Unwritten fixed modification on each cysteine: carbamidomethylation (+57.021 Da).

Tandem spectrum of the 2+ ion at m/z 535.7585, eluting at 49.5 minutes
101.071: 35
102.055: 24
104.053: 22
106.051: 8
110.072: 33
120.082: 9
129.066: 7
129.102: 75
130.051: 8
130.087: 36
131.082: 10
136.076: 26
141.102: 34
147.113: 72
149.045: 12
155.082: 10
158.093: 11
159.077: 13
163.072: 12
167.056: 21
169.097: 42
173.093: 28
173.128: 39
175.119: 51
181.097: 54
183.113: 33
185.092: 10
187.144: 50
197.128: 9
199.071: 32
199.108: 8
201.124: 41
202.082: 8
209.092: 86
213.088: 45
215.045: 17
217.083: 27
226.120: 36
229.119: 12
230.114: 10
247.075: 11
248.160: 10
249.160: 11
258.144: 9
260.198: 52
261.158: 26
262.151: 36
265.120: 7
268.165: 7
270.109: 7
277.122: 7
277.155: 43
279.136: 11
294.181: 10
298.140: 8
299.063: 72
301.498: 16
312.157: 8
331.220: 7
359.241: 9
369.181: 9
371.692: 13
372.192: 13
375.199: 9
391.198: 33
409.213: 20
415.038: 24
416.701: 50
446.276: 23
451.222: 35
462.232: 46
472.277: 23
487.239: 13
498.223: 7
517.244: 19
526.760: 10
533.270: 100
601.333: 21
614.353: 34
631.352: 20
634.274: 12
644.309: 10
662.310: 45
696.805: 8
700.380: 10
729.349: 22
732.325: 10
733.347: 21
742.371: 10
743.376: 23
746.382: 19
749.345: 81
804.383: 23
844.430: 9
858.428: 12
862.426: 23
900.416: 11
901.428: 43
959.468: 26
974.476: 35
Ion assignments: {"147.113": "y1 +K", "261.158": "y2 +N", "375.199": "y3 +N", "462.232": "y4 +S", "533.270": "y5 +A", "662.310": "y6 +E", "749.345": "y7 +S", "862.426": "y8 +L", "959.468": "y9 +P", "209.092": "b2 +[-17.0265]-QP", "409.213": "b4 +LS", "129.102": "y1-H2O", "130.087": "y1-NH3", "644.309": "y6-H2O", "732.325": "y7-NH3", "844.430": "y8-H2O", "391.198": "b4-H2O", "181.097": "a2", "294.181": "a3", "526.760": "precursor-H2O(2+)", "101.071": "immonium Q", "102.055": "immonium E"}
Likeliest peptide: [-17.0265]-QPLSEASNNK - 99%
PTMs: cyclisation to pyroglutamate on the N-terminus; Calculated monoisotopic mass: 1069.5040 Da; Precursor error: -1.5 ppm; Share of listed intensity explained: 34%; Cleavages seen: 9 of 9; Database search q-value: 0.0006; From protein: Structural maintenance of chromosomes protein 2 (SMC2, Q90988); Protein positions: 1178-1187; Observed mass: 1069.502 Da

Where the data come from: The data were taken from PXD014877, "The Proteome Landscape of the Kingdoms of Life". Sample conditions: organism: Gallus gallus; fraction: high-pH fraction 7. Proteolysis was carried out with trypsin. How were the spectra acquired? On Q Exactive, using HCD.